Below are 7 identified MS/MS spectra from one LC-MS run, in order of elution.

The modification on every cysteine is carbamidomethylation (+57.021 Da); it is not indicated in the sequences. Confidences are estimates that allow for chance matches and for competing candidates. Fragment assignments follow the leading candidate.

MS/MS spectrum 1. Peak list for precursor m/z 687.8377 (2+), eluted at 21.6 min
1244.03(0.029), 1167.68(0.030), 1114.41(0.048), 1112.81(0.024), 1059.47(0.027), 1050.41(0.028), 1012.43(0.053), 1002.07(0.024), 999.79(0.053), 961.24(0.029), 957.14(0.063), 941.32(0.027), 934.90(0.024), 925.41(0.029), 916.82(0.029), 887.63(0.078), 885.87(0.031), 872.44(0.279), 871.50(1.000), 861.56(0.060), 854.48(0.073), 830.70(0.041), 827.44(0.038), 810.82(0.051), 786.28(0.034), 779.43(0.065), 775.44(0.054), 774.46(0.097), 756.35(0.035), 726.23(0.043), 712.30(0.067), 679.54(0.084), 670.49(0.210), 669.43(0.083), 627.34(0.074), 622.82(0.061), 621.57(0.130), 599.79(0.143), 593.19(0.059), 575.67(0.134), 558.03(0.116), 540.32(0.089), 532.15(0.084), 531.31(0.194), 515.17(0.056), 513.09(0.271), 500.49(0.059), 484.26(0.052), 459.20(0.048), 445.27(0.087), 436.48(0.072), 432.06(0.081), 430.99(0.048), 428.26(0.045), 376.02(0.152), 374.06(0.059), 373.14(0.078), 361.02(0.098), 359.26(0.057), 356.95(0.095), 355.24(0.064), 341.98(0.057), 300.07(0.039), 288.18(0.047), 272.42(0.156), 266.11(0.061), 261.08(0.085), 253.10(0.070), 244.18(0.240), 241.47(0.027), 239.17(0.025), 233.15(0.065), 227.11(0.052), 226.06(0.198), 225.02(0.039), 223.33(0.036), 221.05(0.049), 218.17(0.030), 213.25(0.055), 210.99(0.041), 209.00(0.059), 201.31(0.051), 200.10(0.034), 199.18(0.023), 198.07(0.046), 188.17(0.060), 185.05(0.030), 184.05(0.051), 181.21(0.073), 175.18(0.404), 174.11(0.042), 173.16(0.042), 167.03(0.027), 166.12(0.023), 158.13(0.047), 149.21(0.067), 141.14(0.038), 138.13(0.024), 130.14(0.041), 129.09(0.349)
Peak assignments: y1 at 175.18 | y7 at 774.46 | y8 at 871.50 | y10++ at 558.03 | b2 at 261.08 | b3 at 376.02 | y1-NH3 at 158.13 | y6-H2O at 627.34 | y7-H2O at 756.35 | y8-NH3 at 854.48 | b6-H2O at 712.30 | a2 at 233.15 | y7 M+1 at 775.44 | y8 M+1 at 872.44
Ranking:
1. MEDKPETAVAQR | 98%

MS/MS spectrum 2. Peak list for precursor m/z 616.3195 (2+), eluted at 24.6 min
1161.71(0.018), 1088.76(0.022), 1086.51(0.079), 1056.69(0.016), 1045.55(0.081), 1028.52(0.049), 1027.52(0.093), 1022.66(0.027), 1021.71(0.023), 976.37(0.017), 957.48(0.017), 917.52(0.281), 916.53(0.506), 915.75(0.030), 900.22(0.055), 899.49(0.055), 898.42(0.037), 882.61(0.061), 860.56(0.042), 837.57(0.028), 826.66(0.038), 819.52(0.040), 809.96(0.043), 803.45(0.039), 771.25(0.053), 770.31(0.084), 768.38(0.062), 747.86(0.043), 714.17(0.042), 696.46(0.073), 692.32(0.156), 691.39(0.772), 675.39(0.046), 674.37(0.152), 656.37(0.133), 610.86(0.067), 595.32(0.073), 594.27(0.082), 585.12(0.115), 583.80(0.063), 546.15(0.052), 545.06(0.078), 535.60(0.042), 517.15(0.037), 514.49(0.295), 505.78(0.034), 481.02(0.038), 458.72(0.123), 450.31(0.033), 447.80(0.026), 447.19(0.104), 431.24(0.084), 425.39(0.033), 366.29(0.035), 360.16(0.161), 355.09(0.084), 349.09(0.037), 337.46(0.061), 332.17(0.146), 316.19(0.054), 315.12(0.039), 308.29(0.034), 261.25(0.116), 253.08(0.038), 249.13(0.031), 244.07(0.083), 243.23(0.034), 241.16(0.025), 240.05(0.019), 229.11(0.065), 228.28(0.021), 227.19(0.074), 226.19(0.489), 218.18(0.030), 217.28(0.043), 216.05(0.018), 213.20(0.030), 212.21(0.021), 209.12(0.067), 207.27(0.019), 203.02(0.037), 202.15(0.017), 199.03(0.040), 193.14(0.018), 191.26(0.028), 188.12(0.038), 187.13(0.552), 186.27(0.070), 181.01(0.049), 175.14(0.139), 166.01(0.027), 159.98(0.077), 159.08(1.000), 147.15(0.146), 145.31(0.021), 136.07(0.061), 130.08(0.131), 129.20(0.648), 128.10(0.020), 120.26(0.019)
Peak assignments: y1 at 147.15 | y2 at 261.25 | y3 at 332.17 | y4 at 447.19 | y5 at 594.27 | y6 at 691.39 | y7 at 819.52 | y8 at 916.53 | y8++ at 458.72 | y9 at 1045.55 | b2 at 187.13 | b3 at 316.19 | y1-H2O at 129.20 | y2-H2O at 243.23 | y2-NH3 at 244.07 | y6-NH3 at 674.37 | y8-H2O at 898.42 | y8-NH3 at 899.49 | y9-H2O at 1027.52 | y9-H2O++ at 514.49 | b7-NH3 at 768.38 | a2 at 159.08 | y6-NH3 M+1 at 675.39 | y6 M+1 at 692.32 | y8 M+1 at 917.52
Ranking:
1. SVEPKPFDANK | 99%

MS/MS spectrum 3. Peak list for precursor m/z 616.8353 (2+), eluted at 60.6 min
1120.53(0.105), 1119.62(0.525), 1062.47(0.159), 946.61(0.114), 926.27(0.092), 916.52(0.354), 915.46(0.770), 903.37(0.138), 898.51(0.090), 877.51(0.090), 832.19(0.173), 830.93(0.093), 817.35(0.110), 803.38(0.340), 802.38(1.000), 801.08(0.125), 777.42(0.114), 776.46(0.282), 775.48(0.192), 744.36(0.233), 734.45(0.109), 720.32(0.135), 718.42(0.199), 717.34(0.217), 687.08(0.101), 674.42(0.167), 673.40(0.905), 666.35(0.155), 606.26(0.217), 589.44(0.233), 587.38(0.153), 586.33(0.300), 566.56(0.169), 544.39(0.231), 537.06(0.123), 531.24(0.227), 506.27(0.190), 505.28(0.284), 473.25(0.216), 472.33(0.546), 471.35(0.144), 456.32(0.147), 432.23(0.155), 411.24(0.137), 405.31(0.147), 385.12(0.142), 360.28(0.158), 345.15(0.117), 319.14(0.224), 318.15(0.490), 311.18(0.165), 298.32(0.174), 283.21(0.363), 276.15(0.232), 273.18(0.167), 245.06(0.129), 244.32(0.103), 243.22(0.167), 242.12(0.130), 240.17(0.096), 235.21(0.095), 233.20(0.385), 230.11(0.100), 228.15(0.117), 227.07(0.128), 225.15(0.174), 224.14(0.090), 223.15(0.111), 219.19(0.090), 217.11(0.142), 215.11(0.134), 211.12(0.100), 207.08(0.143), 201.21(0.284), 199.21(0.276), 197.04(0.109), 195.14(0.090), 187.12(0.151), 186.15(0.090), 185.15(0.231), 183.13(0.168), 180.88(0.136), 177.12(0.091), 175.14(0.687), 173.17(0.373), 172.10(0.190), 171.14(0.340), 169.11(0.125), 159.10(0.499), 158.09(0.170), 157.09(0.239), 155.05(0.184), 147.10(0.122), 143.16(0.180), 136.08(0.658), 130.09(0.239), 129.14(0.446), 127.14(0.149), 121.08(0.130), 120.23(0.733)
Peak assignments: y1 at 175.14 | y2 at 276.15 | y4 at 472.33 | y5 at 586.33 | y6 at 673.40 | y7 at 802.38 | y8 at 915.46 | y9 at 1062.47 | y10 at 1119.62 | b2 at 171.14 | b3 at 318.15 | y1-H2O at 157.09 | y8-NH3 at 898.51 | b7-NH3 at 744.36 | a2 at 143.16 | immonium F at 120.23 | y4 M+1 at 473.25 | y5 M+1 at 587.38 | y6 M+1 at 674.42 | y7 M+1 at 803.38 | y8 M+1 at 916.52 | y10 M+1 at 1120.53
Ranking:
1. IGFLESNPVTR | 99%

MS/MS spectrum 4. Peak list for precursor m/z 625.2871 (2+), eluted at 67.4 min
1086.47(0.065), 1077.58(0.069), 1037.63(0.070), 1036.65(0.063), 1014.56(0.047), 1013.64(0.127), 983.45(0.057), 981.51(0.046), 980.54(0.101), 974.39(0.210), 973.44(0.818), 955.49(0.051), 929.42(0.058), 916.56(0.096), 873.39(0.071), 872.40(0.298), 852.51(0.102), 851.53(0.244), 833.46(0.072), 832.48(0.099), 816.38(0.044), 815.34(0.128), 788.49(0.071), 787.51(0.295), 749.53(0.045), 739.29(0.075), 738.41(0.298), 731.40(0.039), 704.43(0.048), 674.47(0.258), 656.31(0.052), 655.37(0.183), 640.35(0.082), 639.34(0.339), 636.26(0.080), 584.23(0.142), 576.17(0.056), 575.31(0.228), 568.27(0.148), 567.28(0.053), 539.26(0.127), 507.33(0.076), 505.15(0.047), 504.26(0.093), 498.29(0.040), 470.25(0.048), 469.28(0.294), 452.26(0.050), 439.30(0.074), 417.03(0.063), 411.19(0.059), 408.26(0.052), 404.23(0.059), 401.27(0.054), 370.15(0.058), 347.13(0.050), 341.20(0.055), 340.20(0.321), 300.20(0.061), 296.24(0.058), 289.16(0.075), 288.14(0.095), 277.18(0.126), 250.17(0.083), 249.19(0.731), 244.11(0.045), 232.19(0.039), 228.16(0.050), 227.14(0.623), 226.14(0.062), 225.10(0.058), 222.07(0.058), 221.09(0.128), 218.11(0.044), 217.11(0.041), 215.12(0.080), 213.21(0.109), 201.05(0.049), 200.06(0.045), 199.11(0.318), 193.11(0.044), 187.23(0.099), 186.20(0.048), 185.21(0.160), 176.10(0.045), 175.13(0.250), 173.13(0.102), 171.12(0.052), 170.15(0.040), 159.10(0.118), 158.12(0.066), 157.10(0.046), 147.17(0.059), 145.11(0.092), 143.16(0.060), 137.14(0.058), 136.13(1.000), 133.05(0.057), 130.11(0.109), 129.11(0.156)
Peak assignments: y1 at 175.13 | y3 at 469.28 | y4 at 584.23 | y5 at 655.37 | y6 at 815.34 | y7 at 872.40 | y8 at 973.44 | y9 at 1086.47 | b2 at 277.18 | y1-H2O at 157.10 | y1-NH3 at 158.12 | y3-NH3 at 452.26 | y8-H2O at 955.49 | a2 at 249.19 | y3 M+1 at 470.25 | y5 M+1 at 656.31 | y6 M+1 at 816.38 | y7 M+1 at 873.39 | y8 M+1 at 974.39
Ranking:
1. YLTGCADFFR | 99%

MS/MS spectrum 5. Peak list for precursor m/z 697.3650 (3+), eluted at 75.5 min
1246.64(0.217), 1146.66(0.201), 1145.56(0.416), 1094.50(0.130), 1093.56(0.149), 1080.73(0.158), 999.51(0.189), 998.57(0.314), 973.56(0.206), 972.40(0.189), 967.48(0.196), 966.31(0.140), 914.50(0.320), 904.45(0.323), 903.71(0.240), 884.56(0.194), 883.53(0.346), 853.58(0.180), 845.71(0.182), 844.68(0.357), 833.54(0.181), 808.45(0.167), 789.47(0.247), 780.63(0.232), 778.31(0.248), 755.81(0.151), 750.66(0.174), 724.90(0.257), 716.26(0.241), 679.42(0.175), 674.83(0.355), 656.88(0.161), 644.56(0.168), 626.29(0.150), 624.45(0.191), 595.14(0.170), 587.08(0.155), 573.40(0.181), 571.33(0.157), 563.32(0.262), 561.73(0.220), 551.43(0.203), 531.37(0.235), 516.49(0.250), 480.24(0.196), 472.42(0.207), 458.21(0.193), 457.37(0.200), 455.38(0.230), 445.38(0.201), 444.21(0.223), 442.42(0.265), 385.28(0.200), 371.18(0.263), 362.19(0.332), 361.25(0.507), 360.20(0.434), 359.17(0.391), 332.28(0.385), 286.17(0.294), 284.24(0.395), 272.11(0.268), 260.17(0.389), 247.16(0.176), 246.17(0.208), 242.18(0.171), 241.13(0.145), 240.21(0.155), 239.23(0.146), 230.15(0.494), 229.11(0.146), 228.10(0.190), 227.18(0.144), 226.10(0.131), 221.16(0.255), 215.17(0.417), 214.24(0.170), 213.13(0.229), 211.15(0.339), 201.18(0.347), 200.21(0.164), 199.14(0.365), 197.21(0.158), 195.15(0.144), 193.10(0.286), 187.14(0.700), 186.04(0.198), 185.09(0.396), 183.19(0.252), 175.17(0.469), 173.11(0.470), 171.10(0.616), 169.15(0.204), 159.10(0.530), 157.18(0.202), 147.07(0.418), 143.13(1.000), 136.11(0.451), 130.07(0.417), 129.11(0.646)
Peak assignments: y1 at 147.07 | y2 at 260.17 | y4 at 551.43 | y7 at 883.53 | y7++ at 442.42 | y8 at 998.57 | y9 at 1145.56 | y9++ at 573.40 | y10 at 1246.64 | y11++ at 674.83 | y12++ at 724.90 | y13++ at 789.47 | y14++ at 853.58 | y15++ at 904.45 | b2 at 171.10 | b3 at 284.24 | b4 at 385.28 | b17++ at 972.40 | y1-H2O at 129.11 | y2-H2O at 242.18 | y3-NH3 at 371.18 | y6-H2O at 808.45 | a2 at 143.13 | immonium Y at 136.11 | y7 M+1 at 884.56 | y8 M+1 at 999.51 | y9 M+1 at 1146.66
Ranking:
1. GLLTQETTTFDGKFYQLK | 99%

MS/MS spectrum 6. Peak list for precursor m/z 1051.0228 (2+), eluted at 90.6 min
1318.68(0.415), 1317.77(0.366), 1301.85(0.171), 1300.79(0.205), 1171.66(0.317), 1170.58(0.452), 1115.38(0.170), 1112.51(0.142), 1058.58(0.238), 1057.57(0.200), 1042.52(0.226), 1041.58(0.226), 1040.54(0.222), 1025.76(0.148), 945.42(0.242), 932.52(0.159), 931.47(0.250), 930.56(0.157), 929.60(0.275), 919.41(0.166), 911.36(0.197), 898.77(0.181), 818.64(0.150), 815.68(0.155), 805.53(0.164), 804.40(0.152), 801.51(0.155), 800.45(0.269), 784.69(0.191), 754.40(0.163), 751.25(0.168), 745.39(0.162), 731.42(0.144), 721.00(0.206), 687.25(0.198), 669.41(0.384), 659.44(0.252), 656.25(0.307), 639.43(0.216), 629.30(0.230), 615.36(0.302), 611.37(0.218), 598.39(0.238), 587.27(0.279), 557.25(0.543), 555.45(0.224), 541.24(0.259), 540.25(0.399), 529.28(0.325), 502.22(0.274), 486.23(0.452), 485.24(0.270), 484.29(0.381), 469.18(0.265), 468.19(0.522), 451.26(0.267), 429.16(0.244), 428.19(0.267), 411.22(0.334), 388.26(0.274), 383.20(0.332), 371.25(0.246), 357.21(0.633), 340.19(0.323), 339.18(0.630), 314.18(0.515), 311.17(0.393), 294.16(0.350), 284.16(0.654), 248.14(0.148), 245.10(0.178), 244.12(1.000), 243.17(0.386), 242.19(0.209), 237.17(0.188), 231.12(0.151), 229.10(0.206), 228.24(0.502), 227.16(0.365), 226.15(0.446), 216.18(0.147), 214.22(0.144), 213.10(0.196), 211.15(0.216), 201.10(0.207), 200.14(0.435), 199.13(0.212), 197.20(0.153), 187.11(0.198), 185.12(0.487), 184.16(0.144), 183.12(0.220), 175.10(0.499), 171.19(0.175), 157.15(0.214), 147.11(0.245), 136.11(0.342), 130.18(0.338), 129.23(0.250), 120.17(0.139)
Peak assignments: y1 at 147.11 | y2 at 284.16 | y3 at 383.20 | y4 at 484.29 | y5 at 555.45 | y6 at 669.41 | y7 at 800.45 | y9 at 1057.57 | y10 at 1170.58 | y11 at 1317.77 | y11++ at 659.44 | b2 at 244.12 | b3 at 357.21 | b4 at 486.23 | b5 at 557.25 | b6 at 656.25 | b8 at 931.47 | y9-NH3 at 1040.54 | b2-H2O at 226.15 | b3-H2O at 339.18 | b4-H2O at 468.19 | b5-NH3 at 540.25 | a2 at 216.18 | y9++ or a5 at 529.28 | y8 or y16++ at 929.60 | immonium F at 120.17 | y7 M+1 at 801.51 | b8 M+1 at 932.52 | y10 M+1 at 1171.66
Ranking:
1. ENLEAVQFLQEMNATVHK | 99%

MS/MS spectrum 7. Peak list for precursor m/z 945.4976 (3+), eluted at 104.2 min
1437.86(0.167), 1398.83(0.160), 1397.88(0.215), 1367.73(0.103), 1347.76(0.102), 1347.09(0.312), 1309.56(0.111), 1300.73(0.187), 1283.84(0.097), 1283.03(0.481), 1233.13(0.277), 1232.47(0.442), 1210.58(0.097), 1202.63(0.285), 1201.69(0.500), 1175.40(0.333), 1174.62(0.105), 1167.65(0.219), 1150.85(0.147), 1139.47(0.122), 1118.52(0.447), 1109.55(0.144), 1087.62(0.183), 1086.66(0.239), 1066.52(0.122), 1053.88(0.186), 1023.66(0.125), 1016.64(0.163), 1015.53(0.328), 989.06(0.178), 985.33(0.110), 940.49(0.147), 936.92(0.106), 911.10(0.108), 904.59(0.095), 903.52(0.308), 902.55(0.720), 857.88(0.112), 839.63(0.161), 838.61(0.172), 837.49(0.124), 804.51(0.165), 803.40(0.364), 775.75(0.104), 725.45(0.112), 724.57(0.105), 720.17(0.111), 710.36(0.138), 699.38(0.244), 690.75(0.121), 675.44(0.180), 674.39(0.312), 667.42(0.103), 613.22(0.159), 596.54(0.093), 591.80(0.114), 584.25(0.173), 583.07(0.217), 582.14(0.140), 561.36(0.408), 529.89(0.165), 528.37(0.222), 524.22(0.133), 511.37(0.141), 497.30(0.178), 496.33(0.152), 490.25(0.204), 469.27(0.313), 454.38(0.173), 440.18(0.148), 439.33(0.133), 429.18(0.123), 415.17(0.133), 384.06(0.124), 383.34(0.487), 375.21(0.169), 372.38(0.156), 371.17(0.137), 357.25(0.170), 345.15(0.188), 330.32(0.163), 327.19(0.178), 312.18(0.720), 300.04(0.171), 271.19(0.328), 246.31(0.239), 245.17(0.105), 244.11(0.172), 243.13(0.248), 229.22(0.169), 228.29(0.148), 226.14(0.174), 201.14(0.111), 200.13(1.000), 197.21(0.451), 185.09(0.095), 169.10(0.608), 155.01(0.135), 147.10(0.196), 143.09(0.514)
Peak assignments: y1 at 147.10 | y2 at 246.31 | y3 at 375.21 | y4 at 490.25 | y5 at 561.36 | y6 at 674.39 | y7 at 803.40 | y8 at 902.55 | y9 at 1015.53 | y10 at 1086.66 | y11 at 1201.69 | y12 at 1300.73 | y13 at 1397.88 | y13++ at 699.38 | y19++ at 989.06 | y20++ at 1053.88 | y21++ at 1118.52 | y22++ at 1174.62 | y23++ at 1232.47 | y24++ at 1283.03 | y26++ at 1347.09 | b2 at 143.09 | b3 at 200.13 | b4 at 271.19 | b12 at 1210.58 | b15 at 1437.86 | y2-NH3 at 229.22 | y3-H2O at 357.25 | b6-H2O at 469.27 | a4 at 243.13 | y6 M+1 at 675.44 | y7 M+1 at 804.51 | y8 M+1 at 903.52 | y10 M+1 at 1087.62 | y11 M+1 at 1202.63 | y13 M+1 at 1398.83
Ranking:
1. AAGATDIEERPVVGAPVDALVELADEVK | 99%

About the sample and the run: The sample was taken from Mycolicibacterium smegmatis. Sample conditions: material: whole cells; medium: Middlebrook 7H9; time: mid-exponential phase (OD600 0.8); genotype: wild type. Digestion protease: trypsin. Data acquired on Orbitrap Fusion. Fragments were measured at unit resolution, so match them within 0.5 m/z.